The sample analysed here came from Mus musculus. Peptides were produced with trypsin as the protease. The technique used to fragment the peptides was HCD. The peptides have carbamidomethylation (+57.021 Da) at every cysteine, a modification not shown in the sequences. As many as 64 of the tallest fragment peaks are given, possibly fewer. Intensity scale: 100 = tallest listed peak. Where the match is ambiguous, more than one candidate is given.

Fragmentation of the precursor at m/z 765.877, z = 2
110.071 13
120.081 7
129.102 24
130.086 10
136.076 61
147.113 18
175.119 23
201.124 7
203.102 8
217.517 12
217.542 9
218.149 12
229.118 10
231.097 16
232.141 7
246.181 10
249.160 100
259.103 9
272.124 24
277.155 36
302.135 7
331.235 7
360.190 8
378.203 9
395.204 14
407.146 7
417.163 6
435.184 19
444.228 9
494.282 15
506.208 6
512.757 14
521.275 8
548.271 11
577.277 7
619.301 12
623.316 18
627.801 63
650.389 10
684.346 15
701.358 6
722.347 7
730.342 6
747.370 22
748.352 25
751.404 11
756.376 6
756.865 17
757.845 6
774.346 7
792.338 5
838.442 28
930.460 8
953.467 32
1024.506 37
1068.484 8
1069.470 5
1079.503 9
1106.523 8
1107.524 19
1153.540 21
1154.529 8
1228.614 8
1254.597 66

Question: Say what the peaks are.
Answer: a2 at 249.160; y11 at 1254.597; y11++ at 627.801; imm(Y) at 136.076; y9 at 1024.506; b2 at 277.155; y8 at 953.467; y7 at 838.442; y1 at 175.119; y10 at 1153.540; y5 at 623.316; parent-H2O++ at 756.865; int(TE) at 231.097; y12++ at 684.346; y9++ at 512.757; y3 at 395.204; y6 at 751.404; int(EV) at 229.118; b3 at 378.203; int(TE-CO) at 203.102; b3-H2O at 360.190; int(EV-CO) at 201.124; y10++ at 577.277; y2 at 232.141; int(TEA) at 302.135; int(TEAD) at 417.163

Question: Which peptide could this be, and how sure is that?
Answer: YITEADSKEVYGR
Estimated probability: 99%
Alternative assignments: none found

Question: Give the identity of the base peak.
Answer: m/z 249.160 is identified as a2, representing the first 2 residues (YI), charge 1+, minus CO.

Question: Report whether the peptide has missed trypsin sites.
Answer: Yes, 1: after K8.

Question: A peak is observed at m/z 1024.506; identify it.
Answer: The peak at m/z 1024.506 is y9: the last 9 residues (ADSKEVYGR), charge 1+.